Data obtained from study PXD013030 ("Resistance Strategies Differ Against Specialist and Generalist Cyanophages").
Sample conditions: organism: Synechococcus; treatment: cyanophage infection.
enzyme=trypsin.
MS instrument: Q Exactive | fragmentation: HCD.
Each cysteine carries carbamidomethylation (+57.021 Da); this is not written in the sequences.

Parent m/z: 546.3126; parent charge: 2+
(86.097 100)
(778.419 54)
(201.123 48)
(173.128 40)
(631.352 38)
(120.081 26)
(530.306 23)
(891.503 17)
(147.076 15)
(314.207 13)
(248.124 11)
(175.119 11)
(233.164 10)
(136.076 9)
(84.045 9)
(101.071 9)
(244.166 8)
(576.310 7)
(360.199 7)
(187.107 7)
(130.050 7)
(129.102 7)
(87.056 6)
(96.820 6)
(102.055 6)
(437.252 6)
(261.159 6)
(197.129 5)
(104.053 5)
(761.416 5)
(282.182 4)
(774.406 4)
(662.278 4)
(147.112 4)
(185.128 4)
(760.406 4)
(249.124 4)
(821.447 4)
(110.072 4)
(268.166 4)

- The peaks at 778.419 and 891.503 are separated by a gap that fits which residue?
  The separation is 113.084, consistent with leucine or isoleucine (L/I) at residue mass 113.084.

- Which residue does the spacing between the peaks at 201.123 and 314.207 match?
  It works out to 113.084, which fits leucine or isoleucine (L/I) (residue mass 113.084).

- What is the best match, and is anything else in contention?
  SLIFTGIANR
Reliability: very high

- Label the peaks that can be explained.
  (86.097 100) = immonium L/I
(778.419 54) = y7
(201.123 48) = b2
(173.128 40) = a2
(631.352 38) = y6
(120.081 26) = immonium F
(530.306 23) = y5
(891.503 17) = y8
(147.076 15) = ?
(314.207 13) = b3
(248.124 11) = ?
(175.119 11) = y1
(233.164 10) = internal-IF-CO
(136.076 9) = ?
(84.045 9) = ?
(101.071 9) = ?
(244.166 8) = ?
(576.310 7) = ?
(360.199 7) = y3
(187.107 7) = ?
(130.050 7) = ?
(129.102 7) = ?
(87.056 6) = immonium N
(96.820 6) = ?
(102.055 6) = ?
(437.252 6) = y8-H2O 2+
(261.159 6) = internal-IF
(197.129 5) = ?
(104.053 5) = ?
(761.416 5) = ?
(282.182 4) = ?
(774.406 4) = ?
(662.278 4) = ?
(147.112 4) = ?
(185.128 4) = internal-IA
(760.406 4) = y7-H2O
(249.124 4) = internal-FT
(821.447 4) = ?
(110.072 4) = ?
(268.166 4) = ?

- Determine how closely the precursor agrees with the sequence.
  The calculated m/z equals 546.3140; accordingly, the error equals -2.6 ppm.

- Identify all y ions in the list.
  y1, y3, y5, y6, y7 and y8.

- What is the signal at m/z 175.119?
  m/z 175.119, ion y1, the last residue (R), charge 1+.

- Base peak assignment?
  m/z 86.097 is identified as immonium L/I, representing the immonium ion of leucine or isoleucine.